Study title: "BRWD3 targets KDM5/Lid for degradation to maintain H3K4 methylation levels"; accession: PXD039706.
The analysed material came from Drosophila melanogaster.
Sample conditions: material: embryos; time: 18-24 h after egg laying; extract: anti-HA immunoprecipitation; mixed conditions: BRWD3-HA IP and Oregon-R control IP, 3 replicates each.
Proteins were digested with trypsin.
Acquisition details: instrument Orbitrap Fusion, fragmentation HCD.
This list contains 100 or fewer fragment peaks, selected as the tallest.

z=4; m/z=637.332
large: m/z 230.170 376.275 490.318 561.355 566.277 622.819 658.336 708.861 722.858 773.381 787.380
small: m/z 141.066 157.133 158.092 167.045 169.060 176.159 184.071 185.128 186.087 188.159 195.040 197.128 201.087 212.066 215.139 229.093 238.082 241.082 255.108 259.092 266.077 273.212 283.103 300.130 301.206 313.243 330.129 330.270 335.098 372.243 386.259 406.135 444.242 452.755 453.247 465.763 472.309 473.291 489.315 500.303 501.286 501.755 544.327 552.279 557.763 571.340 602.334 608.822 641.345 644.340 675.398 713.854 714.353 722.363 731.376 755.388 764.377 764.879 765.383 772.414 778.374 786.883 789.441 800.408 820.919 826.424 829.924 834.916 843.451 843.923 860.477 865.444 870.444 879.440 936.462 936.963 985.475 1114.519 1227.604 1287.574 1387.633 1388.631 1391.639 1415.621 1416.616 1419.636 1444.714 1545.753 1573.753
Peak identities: 376.275 y(1) | 490.318 y(2) | 561.355 y(3) | 675.398 y(4) | 789.441 y(5) | 860.477 y(6) | 301.206 b(1) | 372.243 b(2) | 501.286 b(3) | 602.334 b(4) | 731.376 b(5) | 444.242 b(6)^2 | 501.755 b(7)^2 | 566.277 b(8)^2 | 622.819 b(9)^2 | 658.336 b(10)^2 | 1444.714 b(11) | 722.858 b(11)^2 | 1573.753 b(12) | 787.380 b(12)^2 | 843.923 b(13)^2 | 879.440 b(14)^2 | 936.462 b(15)^2 | 472.309 y(2)-H2O | 544.327 y(3)-NH3 | 772.414 y(5)-NH3 | 843.451 y(6)-NH3 | 870.444 b(6)-NH3 | 985.475 b(7)-NH3 | 1114.519 b(8)-NH3 | 557.763 b(8)-NH3^2 | 1227.604 b(9)-NH3 | 713.854 b(11)-H2O^2 | 778.374 b(12)-H2O^2 | 834.916 b(13)-H2O^2 | 273.212 a(1) | 473.291 a(3) | 1545.753 a(12) | 157.133 LA-CO internal | 158.092 AN-CO internal | 185.128 LA internal | 186.087 AN internal | 201.087 AE internal | 229.093 NN internal | 241.082 EE-H2O internal | 259.092 EE internal | 300.130 ANN internal | 330.129 AEE internal | 230.170 tag ion | 714.353 b(11)-H2O^2 isotope | 936.963 b(15)^2 isotope
Sequence: (+229.16)-AAETERDELAEEIANNANK(+229.16) - 0.99
PTMs: a TMT 6/10/11-plex tag on the N-terminus and a TMT 6/10/11-plex tag on K19; Chemical formula: C100[13C]8H178N28[15N]2O40; Intensity explained: 74%